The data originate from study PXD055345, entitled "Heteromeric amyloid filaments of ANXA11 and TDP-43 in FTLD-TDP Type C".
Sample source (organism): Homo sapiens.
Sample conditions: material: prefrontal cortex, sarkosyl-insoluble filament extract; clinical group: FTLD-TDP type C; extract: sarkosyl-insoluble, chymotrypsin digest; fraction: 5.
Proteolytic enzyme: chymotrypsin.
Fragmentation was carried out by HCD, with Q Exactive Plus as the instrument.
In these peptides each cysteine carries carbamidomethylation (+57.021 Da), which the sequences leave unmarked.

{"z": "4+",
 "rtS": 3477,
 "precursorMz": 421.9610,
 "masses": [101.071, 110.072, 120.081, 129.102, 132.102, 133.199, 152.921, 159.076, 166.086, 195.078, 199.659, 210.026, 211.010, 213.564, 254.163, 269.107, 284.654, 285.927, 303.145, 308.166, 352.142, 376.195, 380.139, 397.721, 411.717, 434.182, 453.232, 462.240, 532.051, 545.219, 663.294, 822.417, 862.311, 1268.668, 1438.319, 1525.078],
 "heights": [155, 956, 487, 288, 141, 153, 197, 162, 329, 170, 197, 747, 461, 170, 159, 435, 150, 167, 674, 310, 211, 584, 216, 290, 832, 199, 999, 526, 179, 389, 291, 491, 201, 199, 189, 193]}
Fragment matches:
166.086 y1 +F
303.145 y2 +H
434.182 y3 +M
663.294 y5 +TQ
159.076 b2 +TG
376.195 b7^2
822.417 b8 +A
411.717 b8^2
462.240 b9^2 +T
545.219 y4-NH3
453.232 b9-H2O^2
269.107 int(MH)
101.071 imm. Q
110.072 imm. H
120.081 imm. F
Matches: {"TGLHRDAATVTQMHF": "99%"}
Modifications: none
Monoisotopic mass: 1683.8151 Da
Error: -0.1 ppm
Bonds covered: 8 of 14
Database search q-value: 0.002
Taxon: Homo sapiens
Neutral mass: 1683.815 Da
Order not fixed by the main ion series: T1-G2, L3-A7, T11-Q12